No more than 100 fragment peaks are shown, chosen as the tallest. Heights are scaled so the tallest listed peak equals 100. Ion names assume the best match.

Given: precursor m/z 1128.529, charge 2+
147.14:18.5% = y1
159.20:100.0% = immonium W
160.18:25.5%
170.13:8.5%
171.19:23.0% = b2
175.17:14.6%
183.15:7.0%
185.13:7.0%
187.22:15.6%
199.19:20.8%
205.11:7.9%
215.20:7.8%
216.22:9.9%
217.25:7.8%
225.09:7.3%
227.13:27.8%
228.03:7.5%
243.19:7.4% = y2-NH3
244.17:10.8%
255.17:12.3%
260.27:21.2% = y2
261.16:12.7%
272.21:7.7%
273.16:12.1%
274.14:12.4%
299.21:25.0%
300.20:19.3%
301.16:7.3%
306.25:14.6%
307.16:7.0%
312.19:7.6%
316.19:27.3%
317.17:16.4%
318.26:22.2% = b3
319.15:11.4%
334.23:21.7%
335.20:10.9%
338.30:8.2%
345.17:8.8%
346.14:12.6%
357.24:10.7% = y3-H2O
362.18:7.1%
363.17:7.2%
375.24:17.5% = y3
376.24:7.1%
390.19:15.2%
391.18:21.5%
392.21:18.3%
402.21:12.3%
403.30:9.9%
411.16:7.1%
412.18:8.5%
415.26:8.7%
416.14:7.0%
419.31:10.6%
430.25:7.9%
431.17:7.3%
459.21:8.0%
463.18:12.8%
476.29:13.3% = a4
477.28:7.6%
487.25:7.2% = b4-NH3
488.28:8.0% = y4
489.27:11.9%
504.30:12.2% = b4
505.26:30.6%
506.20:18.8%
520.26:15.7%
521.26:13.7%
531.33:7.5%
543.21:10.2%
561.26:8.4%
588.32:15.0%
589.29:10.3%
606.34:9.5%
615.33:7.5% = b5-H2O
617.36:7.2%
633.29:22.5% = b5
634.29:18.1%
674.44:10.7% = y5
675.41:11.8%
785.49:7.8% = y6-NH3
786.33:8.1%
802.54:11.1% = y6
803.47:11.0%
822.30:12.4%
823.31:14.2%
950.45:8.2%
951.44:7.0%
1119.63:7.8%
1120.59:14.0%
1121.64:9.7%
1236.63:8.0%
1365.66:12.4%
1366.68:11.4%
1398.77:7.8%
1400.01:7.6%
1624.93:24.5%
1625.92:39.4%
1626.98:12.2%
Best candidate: IGFWEPEYDTTDQWLDIK, almost certain
Monoisotopic mass: 2255.0423 Da | Share of listed intensity explained: 24% | Backbone bonds with an ion: 10 of 17 | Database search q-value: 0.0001 | Source protein: Hemocytin isoform X1 (LOC411597, A0A7M7GRN2) | Observed mass: 2255.043 Da

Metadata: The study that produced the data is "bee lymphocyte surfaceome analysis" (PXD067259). Taxonomy: Apis mellifera. Enzyme: trypsin. Fragment spectra were generated by HCD and measured on Orbitrap Exploris 240. Low-resolution MS/MS; allow 0.5 m/z on fragment masses.